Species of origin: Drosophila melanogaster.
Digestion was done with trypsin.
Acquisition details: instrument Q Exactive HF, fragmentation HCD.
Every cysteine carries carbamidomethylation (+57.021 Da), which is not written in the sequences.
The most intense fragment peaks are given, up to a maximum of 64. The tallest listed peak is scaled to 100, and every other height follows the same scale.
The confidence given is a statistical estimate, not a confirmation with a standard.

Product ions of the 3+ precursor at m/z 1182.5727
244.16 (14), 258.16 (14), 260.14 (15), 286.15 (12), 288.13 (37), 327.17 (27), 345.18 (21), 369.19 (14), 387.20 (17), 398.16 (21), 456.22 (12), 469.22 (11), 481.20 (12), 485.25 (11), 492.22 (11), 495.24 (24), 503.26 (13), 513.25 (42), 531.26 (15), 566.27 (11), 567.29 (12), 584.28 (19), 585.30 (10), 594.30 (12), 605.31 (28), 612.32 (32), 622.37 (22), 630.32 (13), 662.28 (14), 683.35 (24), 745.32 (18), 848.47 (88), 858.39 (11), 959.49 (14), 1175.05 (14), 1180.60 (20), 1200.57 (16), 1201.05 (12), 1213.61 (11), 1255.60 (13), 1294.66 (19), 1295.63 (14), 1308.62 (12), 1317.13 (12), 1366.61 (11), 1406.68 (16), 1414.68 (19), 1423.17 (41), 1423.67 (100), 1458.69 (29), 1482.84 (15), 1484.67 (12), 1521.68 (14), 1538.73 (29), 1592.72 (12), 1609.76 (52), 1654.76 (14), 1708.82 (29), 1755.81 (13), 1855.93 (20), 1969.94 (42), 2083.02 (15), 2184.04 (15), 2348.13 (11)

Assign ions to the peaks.
y2 244.16
int(WV-CO) 258.16
int(TW-CO) 260.14
int(WV) 286.15
int(TW) 288.13
b4-H2O 327.17
b4 345.18
int(VTW-H2O) 369.19
int(VTW) 387.20
int(PEGAH) 492.22
a5 503.26
b5-H2O 513.25
b5 531.26
int(PEGAHL) 605.31
b6-H2O 612.32
y6 622.37
b6 630.32
int(PDGQTY) 662.28
b7-H2O 683.35
y8 848.47
y9-NH3 959.49
y11 1180.60
y12 1294.66
y24-NH3^2 1308.62
y24^2 1317.13
y13-NH3 1406.68
y26-NH3^2 1414.68
y26^2 1423.17
y13 1423.67
y27^2 1458.69
y14-NH3 1521.68
y14 1538.73
y15-NH3 1592.72
y15 1609.76
y16 1708.82
y17 1855.93
y18 1969.94
y19 2083.02
y20 2184.04

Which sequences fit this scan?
{"GSVTWVAPDGQTYTINFVADENGFQPEGAHLPK": "near certain, 99%"}

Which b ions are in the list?
b4, b5 and b6.

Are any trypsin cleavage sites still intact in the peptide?
Count: 0.

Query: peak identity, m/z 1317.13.
Identity of m/z 1317.13: y24^2 - the last 24 residues (GQTYTINFVADENGFQPEGAHLPK), charge 2+.